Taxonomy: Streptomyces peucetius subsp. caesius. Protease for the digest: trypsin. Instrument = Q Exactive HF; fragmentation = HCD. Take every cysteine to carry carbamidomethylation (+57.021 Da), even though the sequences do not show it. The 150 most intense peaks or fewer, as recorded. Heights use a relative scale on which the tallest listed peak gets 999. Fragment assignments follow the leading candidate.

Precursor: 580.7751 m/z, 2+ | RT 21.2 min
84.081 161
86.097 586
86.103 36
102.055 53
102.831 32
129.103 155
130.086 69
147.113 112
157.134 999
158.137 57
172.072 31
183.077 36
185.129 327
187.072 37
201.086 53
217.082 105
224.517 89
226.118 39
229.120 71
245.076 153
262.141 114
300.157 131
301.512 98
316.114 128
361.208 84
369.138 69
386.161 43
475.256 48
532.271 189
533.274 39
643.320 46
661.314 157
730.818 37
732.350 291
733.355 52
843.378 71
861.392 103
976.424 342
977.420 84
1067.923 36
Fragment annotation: 84.081 imm. K-NH3, 86.097 imm. L/I, 102.055 imm. E, 129.103 y1-H2O, 130.086 y1-NH3, 147.113 y1, 157.134 a2, 158.137 a2 isotope, 172.072 internal GN, 183.077 internal EA-H2O, 185.129 b2, 187.072 internal EG, 201.086 internal EA, 217.082 internal DE-CO, 229.120 internal LD, 245.076 internal DE, 262.141 y2, 300.157 b3, 316.114 internal DEA, 361.208 y3, 475.256 y4, 532.271 y5, 533.274 y5 isotope, 661.314 y6, 732.350 y7, 733.355 y7 isotope, 843.378 y8-H2O, 861.392 y8, 976.424 y9, 977.420 y9 isotope
Best match: ALDEAEGNVDK
ID confidence: high
Close rivals: none close
Modifications: none | Elemental formula: C47H77N13O21 | Precursor error: -0.0 ppm | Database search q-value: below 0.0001 | Neutral mass: 1159.536 Da | Order taken from the database: A1-L2